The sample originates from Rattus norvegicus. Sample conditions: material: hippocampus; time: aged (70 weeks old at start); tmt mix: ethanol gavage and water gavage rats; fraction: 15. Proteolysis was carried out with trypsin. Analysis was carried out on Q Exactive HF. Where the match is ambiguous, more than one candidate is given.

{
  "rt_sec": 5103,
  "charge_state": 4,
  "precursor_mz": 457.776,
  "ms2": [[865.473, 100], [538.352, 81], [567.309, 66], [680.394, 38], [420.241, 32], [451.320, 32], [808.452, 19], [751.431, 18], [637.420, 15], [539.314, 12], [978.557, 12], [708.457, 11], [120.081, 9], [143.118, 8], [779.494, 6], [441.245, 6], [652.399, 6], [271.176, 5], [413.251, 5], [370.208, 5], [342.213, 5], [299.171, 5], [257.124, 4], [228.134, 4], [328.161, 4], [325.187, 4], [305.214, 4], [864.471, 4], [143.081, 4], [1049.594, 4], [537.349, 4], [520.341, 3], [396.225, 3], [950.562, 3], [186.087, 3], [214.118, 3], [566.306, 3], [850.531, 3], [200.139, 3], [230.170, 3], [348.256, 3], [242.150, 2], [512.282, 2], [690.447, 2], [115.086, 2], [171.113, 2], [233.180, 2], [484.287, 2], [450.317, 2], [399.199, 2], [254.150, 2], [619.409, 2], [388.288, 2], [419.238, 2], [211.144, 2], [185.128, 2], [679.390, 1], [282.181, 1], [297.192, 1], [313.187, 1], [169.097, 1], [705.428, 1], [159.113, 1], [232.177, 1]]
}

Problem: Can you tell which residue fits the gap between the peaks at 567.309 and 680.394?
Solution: The spacing of 113.085 matches leucine or isoleucine (L/I), whose residue mass is 113.084.

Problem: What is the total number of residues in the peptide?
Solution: The peptide is 13 residues long.

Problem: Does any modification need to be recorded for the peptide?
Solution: Yes, record a TMTpro tag on the N-terminus and a TMTpro tag on K13.

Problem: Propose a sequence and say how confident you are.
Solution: (+304.21)-DFLAGGIAAAVSK(+304.21) [99%]

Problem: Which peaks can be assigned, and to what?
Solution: 451.32 -> y1 | 538.35 -> y2 | 637.42 -> y3 | 708.46 -> y4 | 779.49 -> y5 | 850.53 -> y6 | 420.24 -> b1 | 567.31 -> b2 | 680.39 -> b3 | 751.43 -> b4 | 808.45 -> b5 | 865.47 -> b6 | 978.56 -> b7 | 1049.59 -> b8 | 520.34 -> y2-H2O | 619.41 -> y3-H2O | 690.45 -> y4-H2O | 539.31 -> a2 | 652.40 -> a3 | 950.56 -> a7 | 115.09 -> int. AA-CO | 143.08 -> int. AA | 143.12 -> int. GI-CO | 171.11 -> int. GI | 185.13 -> int. LA | 186.09 -> int. AGG | 214.12 -> int. AAA | 228.13 -> int. GGI | 242.15 -> int. LAG | 299.17 -> int. LAGG | 313.19 -> int. GIAA | 120.08 -> immonium F | 305.21 -> cleaved tag

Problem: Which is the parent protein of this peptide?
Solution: ADP/ATP translocase 1 (Slc25a4, Q05962), residues 11 to 23.

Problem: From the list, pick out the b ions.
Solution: b1, b2, b3, b4, b5, b6, b7 and b8.

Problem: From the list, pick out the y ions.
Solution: y1, y2, y3, y4, y5 and y6.